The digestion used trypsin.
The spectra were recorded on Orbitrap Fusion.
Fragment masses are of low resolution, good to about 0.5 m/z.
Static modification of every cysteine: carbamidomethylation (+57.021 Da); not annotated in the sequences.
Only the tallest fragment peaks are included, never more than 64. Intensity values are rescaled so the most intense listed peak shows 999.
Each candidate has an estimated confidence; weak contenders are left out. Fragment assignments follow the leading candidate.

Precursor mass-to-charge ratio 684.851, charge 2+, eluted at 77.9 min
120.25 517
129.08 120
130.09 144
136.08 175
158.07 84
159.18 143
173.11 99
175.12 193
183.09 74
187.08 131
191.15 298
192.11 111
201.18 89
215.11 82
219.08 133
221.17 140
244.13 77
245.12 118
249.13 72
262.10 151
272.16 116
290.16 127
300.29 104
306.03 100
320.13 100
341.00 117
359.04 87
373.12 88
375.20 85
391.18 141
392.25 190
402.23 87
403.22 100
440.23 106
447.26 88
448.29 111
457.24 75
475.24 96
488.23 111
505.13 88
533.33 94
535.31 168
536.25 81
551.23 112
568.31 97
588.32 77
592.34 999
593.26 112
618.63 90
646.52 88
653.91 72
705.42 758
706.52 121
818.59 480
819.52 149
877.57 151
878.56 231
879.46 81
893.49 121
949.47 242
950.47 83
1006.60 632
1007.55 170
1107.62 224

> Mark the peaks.
  120.25 Imm-F
  158.07 y1-NH3
  175.12 y1
  245.12 y2-NH3 or b3-NH3
  262.10 y2 or b3
  392.25 a5
  402.23 b5-H2O
  448.29 y4
  533.33 b6-H2O
  535.31 y5
  551.23 b6
  592.34 y6
  593.26 y6 M+1
  705.42 y7
  706.52 y7 M+1
  818.59 y8
  819.52 y8 M+1
  893.49 a10
  949.47 y9
  950.47 y9 M+1
  1006.60 y10
  1007.55 y10 M+1
  1107.62 y11 or b12

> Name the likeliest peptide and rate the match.
GGFTGMLLGSVSSR
Estimated probability: 0.99